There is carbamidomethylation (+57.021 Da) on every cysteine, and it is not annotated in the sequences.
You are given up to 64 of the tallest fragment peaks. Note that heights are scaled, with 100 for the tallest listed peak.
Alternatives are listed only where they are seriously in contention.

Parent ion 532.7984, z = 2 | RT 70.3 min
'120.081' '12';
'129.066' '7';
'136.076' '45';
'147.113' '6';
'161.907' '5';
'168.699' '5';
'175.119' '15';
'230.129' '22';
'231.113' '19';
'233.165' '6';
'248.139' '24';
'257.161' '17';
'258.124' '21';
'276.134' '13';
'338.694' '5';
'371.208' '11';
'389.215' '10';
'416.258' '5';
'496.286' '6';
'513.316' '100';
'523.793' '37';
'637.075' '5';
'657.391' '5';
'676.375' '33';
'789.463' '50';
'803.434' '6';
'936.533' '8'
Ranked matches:
1) QFLYPAAVR | 0.99
Modified residues: none | Chemical formula: C51H77N13O12 | Monoisotopic mass: 1063.5815 Da | Precursor mass error: +0.7 ppm | Intensity explained: 83% | Bond coverage: 6 of 8 | Taxon: Hypsibius exemplaris | Measured neutral mass: 1063.582 Da | Order not shown by the fragments: A6-V8
Explained peaks: y1 at 175.119; y4 at 416.258; y5 at 513.316; y5++ at 257.161; y6 at 676.375; y6++ at 338.694; y7 at 789.463; y8 at 936.533; b2 at 276.134; b3 at 389.215; y5-NH3 at 496.286; b2-H2O at 258.124; b3-H2O at 371.208; a2 at 248.139; precursor-H2O++ at 523.793; imm. F at 120.081; imm. Y at 136.076

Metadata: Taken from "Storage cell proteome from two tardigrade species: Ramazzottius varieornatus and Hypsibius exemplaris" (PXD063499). Species in the dataset: Ramazzottius varieornatus and Hypsibius exemplaris. Storage cells from 100 starved adults per replicate isolated in HBSS, filtered (35 µm), processed with iST kit (lysis, trypsin digestion); nanoLC C18 120 min gradient, Orbitrap Exploris 480 with FAIMS (CV -45/-60), DDA HCD. The proteins were cleaved with trypsin. Peptides were fragmented with HCD and the spectra were recorded on Orbitrap Exploris 480.